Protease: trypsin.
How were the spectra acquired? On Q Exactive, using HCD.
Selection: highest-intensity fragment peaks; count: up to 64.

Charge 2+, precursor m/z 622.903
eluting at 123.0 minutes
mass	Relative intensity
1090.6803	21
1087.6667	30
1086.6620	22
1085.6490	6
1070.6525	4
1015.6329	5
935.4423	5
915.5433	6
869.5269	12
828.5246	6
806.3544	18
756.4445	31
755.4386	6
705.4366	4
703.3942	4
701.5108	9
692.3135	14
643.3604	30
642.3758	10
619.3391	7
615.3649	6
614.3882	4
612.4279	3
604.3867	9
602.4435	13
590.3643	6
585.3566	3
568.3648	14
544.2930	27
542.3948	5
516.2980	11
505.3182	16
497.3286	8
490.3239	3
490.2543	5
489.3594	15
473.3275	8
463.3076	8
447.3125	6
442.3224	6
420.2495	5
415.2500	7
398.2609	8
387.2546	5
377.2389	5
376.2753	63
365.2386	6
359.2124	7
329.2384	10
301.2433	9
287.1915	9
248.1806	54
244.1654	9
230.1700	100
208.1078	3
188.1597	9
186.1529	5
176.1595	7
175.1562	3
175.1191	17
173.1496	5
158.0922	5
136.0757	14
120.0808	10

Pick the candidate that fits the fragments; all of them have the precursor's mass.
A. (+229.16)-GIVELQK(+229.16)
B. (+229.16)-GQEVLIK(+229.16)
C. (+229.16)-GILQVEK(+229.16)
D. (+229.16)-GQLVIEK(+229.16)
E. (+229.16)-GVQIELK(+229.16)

Answer: B
How many b and y ions match? 3 for A, 10 for B, 5 for C, 5 for D and 5 for E.

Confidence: 0.99
Interpreted peaks: y(1) at 376.2753; y(2) at 489.3594; y(3) at 602.4435; y(4) at 701.5108; b(1) at 287.1915; b(2) at 415.2500; b(3) at 544.2930; b(4) at 643.3604; b(5) at 756.4445; b(6) at 869.5269; a(2) at 387.2546; a(3) at 516.2980; a(4) at 615.3649; prec-NH3 2+ at 614.3882; tag ion at 230.1700